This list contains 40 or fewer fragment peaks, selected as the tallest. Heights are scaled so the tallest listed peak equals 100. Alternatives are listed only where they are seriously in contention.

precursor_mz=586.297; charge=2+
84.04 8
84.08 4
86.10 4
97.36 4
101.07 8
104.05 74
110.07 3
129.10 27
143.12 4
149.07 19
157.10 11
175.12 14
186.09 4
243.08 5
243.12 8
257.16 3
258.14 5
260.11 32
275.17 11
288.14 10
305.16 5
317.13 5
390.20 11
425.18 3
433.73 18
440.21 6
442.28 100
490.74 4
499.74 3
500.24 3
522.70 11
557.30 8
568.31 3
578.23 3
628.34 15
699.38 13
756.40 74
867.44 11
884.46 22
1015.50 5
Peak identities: y1 +R 175.12; y4 +PAV 442.28; y5 +D 557.30; y6 +A 628.34; y7 +A 699.38; y8 +G 756.40; y9 +Q 884.46; y10 +M 1015.50; b2 +GV 157.10; b3 +M 288.14; y2-NH3 257.16; y9-NH3 867.44; y9-H2O++ 433.73; y10-NH3++ 499.74; a2 129.10; internal-QG 186.09; internal-MQ 260.11; internal-MQG 317.13; immonium Q-NH3 84.04; immonium Q 101.07; immonium M 104.05; y10-NH3++ 13C 500.24
Sequences that fit:
- GVMQGAADPAVR | high, 99%
Share of listed intensity explained: 80%
Precursor neutral mass: 1170.579 Da
Residues whose order the peaks leave open: G1-V2, P9-V11

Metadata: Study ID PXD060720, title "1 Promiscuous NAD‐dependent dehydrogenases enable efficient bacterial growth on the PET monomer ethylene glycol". Source organism: Paracoccus denitrificans SD1. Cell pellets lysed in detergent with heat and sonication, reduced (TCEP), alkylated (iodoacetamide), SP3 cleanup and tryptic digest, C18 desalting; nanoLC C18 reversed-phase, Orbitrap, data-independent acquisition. Conditions of this sample: material: cells. The peptides result from digestion with trypsin. Fragmentation: HCD; instrument: Orbitrap Exploris 480.